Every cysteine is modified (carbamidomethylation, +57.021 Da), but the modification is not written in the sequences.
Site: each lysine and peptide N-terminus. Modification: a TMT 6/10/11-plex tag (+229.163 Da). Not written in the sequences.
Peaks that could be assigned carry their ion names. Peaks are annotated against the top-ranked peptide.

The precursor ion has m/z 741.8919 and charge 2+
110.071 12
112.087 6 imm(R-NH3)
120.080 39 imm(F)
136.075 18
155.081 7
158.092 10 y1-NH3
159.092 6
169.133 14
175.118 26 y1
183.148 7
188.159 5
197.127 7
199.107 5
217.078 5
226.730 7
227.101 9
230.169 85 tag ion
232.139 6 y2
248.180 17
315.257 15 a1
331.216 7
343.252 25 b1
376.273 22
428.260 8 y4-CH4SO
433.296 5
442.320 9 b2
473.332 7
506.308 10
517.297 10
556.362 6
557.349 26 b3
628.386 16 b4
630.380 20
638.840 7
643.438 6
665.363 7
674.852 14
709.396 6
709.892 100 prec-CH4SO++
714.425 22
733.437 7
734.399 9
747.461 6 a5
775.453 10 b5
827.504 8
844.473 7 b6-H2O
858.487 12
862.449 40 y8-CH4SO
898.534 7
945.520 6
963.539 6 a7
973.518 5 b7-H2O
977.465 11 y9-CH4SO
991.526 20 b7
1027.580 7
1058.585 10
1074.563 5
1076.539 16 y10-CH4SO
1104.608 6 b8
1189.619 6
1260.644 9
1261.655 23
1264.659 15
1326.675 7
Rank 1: LVDAFSELM[Oxidation]GR, probability 99%
PTMs: oxidation on M9
Theoretical neutral mass: 1481.7751 Da
Bonds covered: 9 of 10
Order taken from the database: S6-E7
Likely also present: LELELAEVEM[Oxidation]PGLM[Oxidation]ACR (3+, m/z 741.37): b4 714.43, b5 827.50, b6 898.53, b7 1027.58

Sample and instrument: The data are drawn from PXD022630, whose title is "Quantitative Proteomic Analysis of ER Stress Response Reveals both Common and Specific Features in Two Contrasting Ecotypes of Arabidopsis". Sample organism: Arabidopsis thaliana. Recorded for this sample: material: whole seedlings. Proteins were cut into peptides with trypsin. Mass spectrometer Q Exactive, fragmentation HCD.